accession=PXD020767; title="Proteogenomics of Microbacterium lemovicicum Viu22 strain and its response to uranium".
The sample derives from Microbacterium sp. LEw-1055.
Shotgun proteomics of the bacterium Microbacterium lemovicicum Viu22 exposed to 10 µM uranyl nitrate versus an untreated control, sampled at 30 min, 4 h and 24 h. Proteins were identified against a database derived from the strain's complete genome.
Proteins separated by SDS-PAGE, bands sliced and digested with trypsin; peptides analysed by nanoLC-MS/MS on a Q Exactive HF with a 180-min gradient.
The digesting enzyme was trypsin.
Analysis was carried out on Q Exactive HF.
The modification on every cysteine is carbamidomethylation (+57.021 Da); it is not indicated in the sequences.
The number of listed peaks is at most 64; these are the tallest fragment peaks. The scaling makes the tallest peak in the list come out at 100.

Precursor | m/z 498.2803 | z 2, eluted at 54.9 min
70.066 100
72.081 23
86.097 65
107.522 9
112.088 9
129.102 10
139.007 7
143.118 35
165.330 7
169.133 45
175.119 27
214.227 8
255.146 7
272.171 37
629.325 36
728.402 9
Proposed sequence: GIPVDIEPR
Confidence in the match: very strong, 99%
Alternatives: nothing close
Mods: none
Calculated monoisotopic mass: 994.5447 Da
Error: +1.3 ppm
Share of listed intensity explained: 80%
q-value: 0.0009
Observed mass: 994.546 Da
Fragment assignments:
  175.119 y1
  272.171 y2
  629.325 y5
  728.402 y6
  255.146 y2-17
  143.118 a2
  70.066 immonium P
  72.081 immonium V
  86.097 immonium L/I
  112.088 immonium R-17